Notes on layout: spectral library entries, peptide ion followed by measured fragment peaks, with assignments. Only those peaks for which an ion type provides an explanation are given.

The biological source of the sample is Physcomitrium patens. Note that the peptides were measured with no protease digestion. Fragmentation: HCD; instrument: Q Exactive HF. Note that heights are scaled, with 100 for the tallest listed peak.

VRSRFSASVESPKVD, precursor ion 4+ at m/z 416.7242
moz 229.634; i 12; label y4++ | moz 313.188; i 9; label int. SPK | moz 325.224; i 12; label int. PKV | moz 361.209; i 15; label y3 | moz 367.210; i 5; label b6++
moz 402.729; i 12; label b7++ | moz 412.256; i 15; label int. SPKV | moz 437.239; i 30; label b8-H2O++ | moz 446.244; i 100; label b8++ | moz 458.262; i 40; label y4
moz 495.779; i 48; label b9++ | moz 545.294; i 24; label y5 | moz 560.300; i 49; label b10++ | moz 603.818; i 5; label b11++ | moz 656.324; i 5; label y6-H2O
moz 674.336; i 6; label y6
Confidence: secure

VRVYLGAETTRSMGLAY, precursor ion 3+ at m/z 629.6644
moz 171.113; i 2; label int. LG | moz 182.081; i 46; label y1 | moz 239.150; i 2; label b2-NH3 | moz 242.150; i 3; label int. LGA | moz 253.119; i 18; label y2
moz 518.309; i 2; label b4 | moz 623.663; i 2; label precursor-H2O+++ | moz 623.849; i 2; label b11++ | moz 624.347; i 2; label b11++ iso1 | moz 631.394; i 2; label b5
moz 667.365; i 2; label b12++ | moz 688.415; i 3; label b6 | moz 732.886; i 6; label b13++ | moz 752.393; i 2; label b14-H2O++ | moz 759.450; i 4; label b7
moz 761.396; i 38; label b14++ | moz 808.933; i 4; label b15-H2O++ | moz 817.939; i 82; label b15++ | moz 844.457; i 4; label b16-H2O++ | moz 853.457; i 100; label b16++
moz 888.494; i 3; label b8 | moz 898.447; i 3; label y8 | moz 999.493; i 4; label y9
Confidence: secure

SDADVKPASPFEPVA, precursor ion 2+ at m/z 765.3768
moz 169.097; i 3; label int. PA | moz 169.134; i 29; label int. PV-CO | moz 171.113; i 3; label y2-H2O | moz 189.123; i 10; label y2 | moz 197.129; i 51; label int. PV
moz 203.066; i 8; label b2 | moz 227.103; i 5; label int. EP | moz 245.129; i 3; label int. PF | moz 274.104; i 5; label b3 | moz 286.177; i 100; label y3
moz 374.172; i 12; label int. PFE | moz 384.225; i 7; label int. KPAS | moz 389.131; i 16; label b4 | moz 415.220; i 4; label y4 | moz 460.205; i 6; label a5
moz 470.189; i 4; label b5-H2O | moz 471.225; i 4; label int. PFEP | moz 488.200; i 17; label b5 | moz 570.293; i 4; label int. PFEPV | moz 629.294; i 13; label int. PASPFE
moz 659.341; i 7; label y6 | moz 671.320; i 6; label b13++ | moz 784.387; i 3; label b8 | moz 853.407; i 11; label b9-H2O | moz 871.417; i 18; label b9
moz 914.460; i 4; label y9 | moz 1115.538; i 7; label b11 | moz 1216.590; i 4; label a12 | moz 1226.573; i 10; label b12-H2O | moz 1244.581; i 61; label b12
Confidence: secure